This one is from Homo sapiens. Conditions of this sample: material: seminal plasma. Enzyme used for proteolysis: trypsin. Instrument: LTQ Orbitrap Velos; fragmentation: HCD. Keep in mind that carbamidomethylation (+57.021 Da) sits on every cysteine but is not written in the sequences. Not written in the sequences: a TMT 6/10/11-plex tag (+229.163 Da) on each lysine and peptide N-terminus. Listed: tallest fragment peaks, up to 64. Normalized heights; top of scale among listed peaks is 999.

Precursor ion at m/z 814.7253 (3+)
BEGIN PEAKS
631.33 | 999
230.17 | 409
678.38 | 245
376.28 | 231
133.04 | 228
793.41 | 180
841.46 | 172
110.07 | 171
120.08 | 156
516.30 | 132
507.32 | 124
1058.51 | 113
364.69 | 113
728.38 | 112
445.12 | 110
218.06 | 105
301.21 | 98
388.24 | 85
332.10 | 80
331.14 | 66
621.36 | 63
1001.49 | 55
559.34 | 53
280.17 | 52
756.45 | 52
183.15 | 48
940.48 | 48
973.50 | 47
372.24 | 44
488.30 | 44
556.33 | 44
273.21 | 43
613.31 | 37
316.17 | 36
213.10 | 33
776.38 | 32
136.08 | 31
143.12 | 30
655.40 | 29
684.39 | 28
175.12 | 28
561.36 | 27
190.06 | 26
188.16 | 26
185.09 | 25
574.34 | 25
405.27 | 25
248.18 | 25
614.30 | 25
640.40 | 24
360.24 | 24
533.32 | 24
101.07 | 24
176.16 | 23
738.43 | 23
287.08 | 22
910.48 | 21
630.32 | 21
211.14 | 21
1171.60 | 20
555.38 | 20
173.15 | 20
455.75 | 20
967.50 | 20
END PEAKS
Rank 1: ASQDPLCGLCGNFN[Deamidated]GNMK
P(correct): 99%
Calculated monoisotopic mass: 2441.1543 Da | Intensity explained: 77% | Bonds covered: 15 of 17 | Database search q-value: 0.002 | Protein match: Mucin-6 (MUC6, Q6W4X9)
Assignments:
- 101.07: immonium Q
- 120.08: immonium F
- 133.04: immonium C(cam)
- 183.15: int PL-CO
- 190.06: int CG-CO
- 211.14: int PL
- 218.06: int CG
- 230.17: intact tag
- 273.21: a1
- 301.21: b1
- 331.14: int LCG
- 332.10: int CGN
- 360.24: a2
- 376.28: y1
- 388.24: b2
- 488.30: a3
- 507.32: y2
- 516.30: b3
- 613.31: b4-H2O
- 614.30: b4-NH3
- 621.36: y3
- 631.33: b4
- 678.38: y4
- 728.38: b5
- 776.38: y5-NH3
- 793.41: y5
- 841.46: b6
- 940.48: y6
- 973.50: a7
- 1001.49: b7
- 1058.51: b8
- 1171.60: b9